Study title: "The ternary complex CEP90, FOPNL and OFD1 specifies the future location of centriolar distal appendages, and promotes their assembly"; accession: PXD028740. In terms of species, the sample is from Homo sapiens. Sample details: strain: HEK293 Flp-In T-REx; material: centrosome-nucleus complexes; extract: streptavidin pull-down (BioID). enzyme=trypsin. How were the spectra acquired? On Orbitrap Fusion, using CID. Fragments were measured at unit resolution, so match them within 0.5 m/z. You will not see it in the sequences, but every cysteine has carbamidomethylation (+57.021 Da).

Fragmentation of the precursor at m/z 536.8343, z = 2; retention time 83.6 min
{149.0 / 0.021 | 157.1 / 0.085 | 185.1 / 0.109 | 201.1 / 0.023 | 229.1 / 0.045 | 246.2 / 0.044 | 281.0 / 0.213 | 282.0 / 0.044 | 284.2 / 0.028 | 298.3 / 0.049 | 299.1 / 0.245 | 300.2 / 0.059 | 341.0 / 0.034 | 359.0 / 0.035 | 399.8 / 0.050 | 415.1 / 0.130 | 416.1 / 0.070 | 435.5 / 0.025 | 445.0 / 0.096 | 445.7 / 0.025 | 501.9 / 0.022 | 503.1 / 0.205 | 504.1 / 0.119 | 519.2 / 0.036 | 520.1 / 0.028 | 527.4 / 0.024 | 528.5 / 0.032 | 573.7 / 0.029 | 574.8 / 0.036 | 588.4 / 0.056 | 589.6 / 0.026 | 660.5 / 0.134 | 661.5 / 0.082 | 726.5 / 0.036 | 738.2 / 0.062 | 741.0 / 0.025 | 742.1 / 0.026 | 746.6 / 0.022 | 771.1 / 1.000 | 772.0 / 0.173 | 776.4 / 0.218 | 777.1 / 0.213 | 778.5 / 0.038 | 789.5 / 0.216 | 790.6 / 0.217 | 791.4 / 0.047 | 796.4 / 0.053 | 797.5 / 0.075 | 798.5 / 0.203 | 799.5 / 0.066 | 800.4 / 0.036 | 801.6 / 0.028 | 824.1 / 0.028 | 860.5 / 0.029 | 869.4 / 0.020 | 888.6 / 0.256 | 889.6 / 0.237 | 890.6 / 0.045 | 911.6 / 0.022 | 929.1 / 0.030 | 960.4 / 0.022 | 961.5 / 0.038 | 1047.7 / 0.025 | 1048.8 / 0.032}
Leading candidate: ALVESLITVK 99%
Formula: C49H89N11O15
Theoretical neutral mass: 1071.6540 Da
Precursor error: +0.1 ppm
Bond coverage: 5 of 9
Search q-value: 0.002
From protein: Isoform 3 of Ligand-dependent corepressor (LCOR, Q96JN0-3)
Residues: 315-324
Measured neutral mass: 1071.654 Da
Termini: one end was not made by the enzyme
Stretches of unproven order: A1-L2, S5-I7, V9-K10
Peak assignments:
157.1: a2+
185.1: b2+
229.1: y2-NH3+
246.2: y2+
284.2: b3+
445.0: y8++
660.5: y6+
726.5: b7+
789.5: y7+
888.6: y8+